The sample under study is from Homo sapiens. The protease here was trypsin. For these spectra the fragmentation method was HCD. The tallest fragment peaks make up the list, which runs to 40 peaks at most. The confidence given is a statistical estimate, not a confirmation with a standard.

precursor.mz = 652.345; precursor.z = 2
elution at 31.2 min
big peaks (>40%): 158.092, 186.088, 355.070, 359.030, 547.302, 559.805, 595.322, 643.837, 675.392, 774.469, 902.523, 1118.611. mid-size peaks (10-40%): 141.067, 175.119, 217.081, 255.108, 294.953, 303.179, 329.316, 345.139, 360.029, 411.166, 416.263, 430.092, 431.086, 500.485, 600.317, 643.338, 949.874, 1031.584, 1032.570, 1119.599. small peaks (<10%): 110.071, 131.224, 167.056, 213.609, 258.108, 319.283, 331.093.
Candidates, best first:
#1 NASEQVKMLQR (prob. 99%)
Monoisotopic mass: 1302.6714 Da
Measured neutral mass: 1302.675 Da
Peaks accounted for:
mz,ion
158.09,a2
175.12,y1
186.09,b2
217.08,internal SE
255.11,b3-H2O
258.11,internal EQ
303.18,y2
345.14,internal SEQ
416.26,y3
547.30,y4
559.81,y9^2
595.32,y10^2
643.34,prec-H2O^2
643.84,prec-NH3^2
675.39,y5
774.47,y6
902.52,y7
1118.61,y9